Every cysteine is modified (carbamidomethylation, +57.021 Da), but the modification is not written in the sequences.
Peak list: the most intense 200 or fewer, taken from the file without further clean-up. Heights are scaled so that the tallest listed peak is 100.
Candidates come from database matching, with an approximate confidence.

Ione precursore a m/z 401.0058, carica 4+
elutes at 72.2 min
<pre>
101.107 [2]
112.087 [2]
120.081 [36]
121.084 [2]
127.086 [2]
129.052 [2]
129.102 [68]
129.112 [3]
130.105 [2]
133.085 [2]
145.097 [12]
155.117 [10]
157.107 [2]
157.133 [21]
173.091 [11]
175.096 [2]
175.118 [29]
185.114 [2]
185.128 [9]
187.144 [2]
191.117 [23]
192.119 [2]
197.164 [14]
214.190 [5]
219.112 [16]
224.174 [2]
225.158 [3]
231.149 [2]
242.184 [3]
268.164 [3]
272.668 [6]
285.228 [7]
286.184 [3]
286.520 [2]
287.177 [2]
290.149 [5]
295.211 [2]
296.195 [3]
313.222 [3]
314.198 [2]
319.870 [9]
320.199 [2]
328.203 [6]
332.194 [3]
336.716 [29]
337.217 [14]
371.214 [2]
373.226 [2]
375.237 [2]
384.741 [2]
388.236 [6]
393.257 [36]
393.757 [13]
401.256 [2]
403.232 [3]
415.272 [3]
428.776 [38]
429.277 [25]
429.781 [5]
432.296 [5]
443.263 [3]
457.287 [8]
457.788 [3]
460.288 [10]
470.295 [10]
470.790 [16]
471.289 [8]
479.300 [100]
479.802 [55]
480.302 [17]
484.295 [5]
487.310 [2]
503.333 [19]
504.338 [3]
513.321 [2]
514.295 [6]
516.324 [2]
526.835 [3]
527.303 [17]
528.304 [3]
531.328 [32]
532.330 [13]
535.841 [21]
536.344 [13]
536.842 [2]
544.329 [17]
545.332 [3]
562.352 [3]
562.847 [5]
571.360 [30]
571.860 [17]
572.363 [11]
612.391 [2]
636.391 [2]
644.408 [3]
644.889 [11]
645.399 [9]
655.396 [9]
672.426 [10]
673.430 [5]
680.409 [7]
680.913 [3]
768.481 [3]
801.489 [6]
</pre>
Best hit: KIAFAITAIKGVGRR
Confidence: 99%
Monoisotopic mass: 1599.9937 Da | Precursor error: +0.3 ppm | Share of listed intensity explained: 85% | Cleavages seen: 12 of 14 | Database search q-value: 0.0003 | From protein: Small ribosomal subunit protein uS13 (RPS18, P62269) | Location: 25-39 | Taxon: Homo sapiens
Peak identities: a1 at 101.107, R-NH3 immonium at 112.087, F immonium at 120.081, F immonium M+1 at 121.084, R immonium at 129.112, internal TA-CO at 145.097, y1-H2O at 157.107, internal IA-CO at 157.133, internal TA at 173.091, y1 at 175.118, internal IA at 185.128, internal AF-CO at 191.117, internal AF-CO M+1 at 192.119, a2 at 214.190, internal AF at 219.112, b2-H2O at 224.174, b2-NH3 at 225.158, b2 at 242.184, y5++ at 272.668, a3 at 285.228, y8+++ at 286.184, y8+++ M+1 at 286.520, internal AFA at 290.149, b3-H2O at 295.211, b3-NH3 at 296.195, b3 at 313.222, y2-NH3 at 314.198, y9+++ at 319.870, y6-NH3++ at 328.203, internal IAF at 332.194, y6++ at 336.716, y6++ M+1 at 337.217, y3-NH3 at 371.214, b7++ at 373.226, y7-NH3++ at 384.741, y3 at 388.236, y7++ at 393.257, y7++ M+1 at 393.757, internal IAFA at 403.232, y8++ at 428.776, y8++ M+1 at 429.277, y8++ M+2 at 429.781, a4 at 432.296, b4-NH3 at 443.263, b4 at 460.288, y9-H2O++ at 470.295, y9-NH3++ at 470.790, y9-NH3++ M+1 at 471.289, y9++ at 479.300, y9++ M+1 at 479.802, y9++ M+2 at 480.302, y4 at 487.310, a5 at 503.333, a5 M+1 at 504.338, b5-H2O at 513.321, b5-NH3 at 514.295, y10-H2O++ at 526.835, y5-NH3 at 527.303, y5-NH3 M+1 at 528.304, b5 at 531.328, b5 M+1 at 532.330, y10++ at 535.841, y10++ M+1 at 536.344, y10++ M+2 at 536.842, y5 at 544.329, y5 M+1 at 545.332, y11-H2O++ at 562.352, y11-NH3++ at 562.847, y11++ at 571.360, y11++ M+1 at 571.860, y11++ M+2 at 572.363, y12-NH3++ at 636.391, b6 at 644.408, y12++ at 644.889, y6-NH3 at 655.396, y6 at 672.426, y6 M+1 at 673.430, y13++ at 680.409, y13++ M+1 at 680.913, y7-NH3 at 768.481

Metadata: Source organism: Homo sapiens. Sample conditions: strain: HCT116; material: cells; health: colon carcinoma; treatment: untreated; dose: 0 M; time: 0 min; extract: di-Gly peptide enrichment of TUBE-captured ubiquitylated proteins. Cleavage enzyme: trypsin. The instrument used was Q Exactive.